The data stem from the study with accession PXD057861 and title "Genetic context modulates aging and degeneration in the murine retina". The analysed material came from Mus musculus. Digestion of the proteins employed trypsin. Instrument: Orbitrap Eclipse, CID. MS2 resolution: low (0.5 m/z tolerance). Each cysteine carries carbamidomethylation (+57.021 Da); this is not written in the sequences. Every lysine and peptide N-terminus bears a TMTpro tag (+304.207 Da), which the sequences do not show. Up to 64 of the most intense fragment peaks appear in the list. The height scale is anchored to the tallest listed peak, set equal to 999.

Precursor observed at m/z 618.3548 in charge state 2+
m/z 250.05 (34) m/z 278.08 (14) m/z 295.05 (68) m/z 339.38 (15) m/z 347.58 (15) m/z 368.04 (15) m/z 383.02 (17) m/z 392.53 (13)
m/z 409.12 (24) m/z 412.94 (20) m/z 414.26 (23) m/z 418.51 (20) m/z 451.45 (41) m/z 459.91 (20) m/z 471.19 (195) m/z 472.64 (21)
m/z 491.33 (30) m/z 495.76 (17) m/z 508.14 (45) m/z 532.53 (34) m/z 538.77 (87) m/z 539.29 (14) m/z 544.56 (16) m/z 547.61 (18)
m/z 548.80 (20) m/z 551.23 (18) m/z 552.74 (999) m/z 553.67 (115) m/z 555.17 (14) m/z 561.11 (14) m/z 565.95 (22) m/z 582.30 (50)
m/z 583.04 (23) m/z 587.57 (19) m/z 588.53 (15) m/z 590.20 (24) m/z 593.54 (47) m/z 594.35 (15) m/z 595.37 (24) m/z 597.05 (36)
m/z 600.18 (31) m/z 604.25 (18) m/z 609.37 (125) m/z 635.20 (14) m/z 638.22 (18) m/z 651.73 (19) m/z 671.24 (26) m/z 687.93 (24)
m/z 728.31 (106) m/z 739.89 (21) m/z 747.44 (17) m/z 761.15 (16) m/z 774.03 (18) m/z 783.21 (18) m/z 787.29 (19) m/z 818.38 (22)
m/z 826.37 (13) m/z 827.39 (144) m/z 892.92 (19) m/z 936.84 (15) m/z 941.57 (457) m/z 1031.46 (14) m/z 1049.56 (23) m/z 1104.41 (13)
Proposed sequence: IFYVNYL [99%]
Calculated mass: 1234.6923 Da
Explained intensity: 29%
Protein match: Rho GTPase-activating protein 1 (Arhgap1, Q5FWK3)
Residues: 186-192
Observed mass: 1234.695 Da
Termini: one end was not made by the enzyme
Ions assigned:
295.05,y2
409.12,y3
508.14,y4
609.37,prec-H2O++
671.24,y5
728.31,b3
818.38,y6
827.39,b4
941.57,b5